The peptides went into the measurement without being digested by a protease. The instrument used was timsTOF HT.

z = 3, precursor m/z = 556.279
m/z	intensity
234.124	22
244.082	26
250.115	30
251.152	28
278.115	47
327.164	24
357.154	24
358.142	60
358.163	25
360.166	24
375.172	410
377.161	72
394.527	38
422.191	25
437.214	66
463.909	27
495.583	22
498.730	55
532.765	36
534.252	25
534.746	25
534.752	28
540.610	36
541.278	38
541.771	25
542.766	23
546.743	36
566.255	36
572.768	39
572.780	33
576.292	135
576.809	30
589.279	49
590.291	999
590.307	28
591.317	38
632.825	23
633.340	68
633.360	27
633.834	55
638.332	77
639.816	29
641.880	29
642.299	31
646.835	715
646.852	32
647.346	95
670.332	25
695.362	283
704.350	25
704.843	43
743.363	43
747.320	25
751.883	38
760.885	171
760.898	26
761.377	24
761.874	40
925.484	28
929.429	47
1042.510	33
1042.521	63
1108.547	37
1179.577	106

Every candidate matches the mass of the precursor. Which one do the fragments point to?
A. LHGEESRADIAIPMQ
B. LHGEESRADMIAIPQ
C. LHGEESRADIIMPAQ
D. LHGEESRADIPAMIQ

A: LHGEESRADIAIPMQ. Matches (b and y ions) = 11 for A, 4 for B, 5 for C and 6 for D.

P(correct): 99%
Fragment ions: y2 278.115, y3 375.172, b2 251.152, b4 437.214, b5 566.255, b10 1108.547, b11 1179.577, b11++ 590.291, b12++ 646.835, b13++ 695.362, b14++ 760.885, y3-NH3 358.142, y10-NH3++ 542.766, b12-NH3++ 638.332, b14-H2O++ 751.883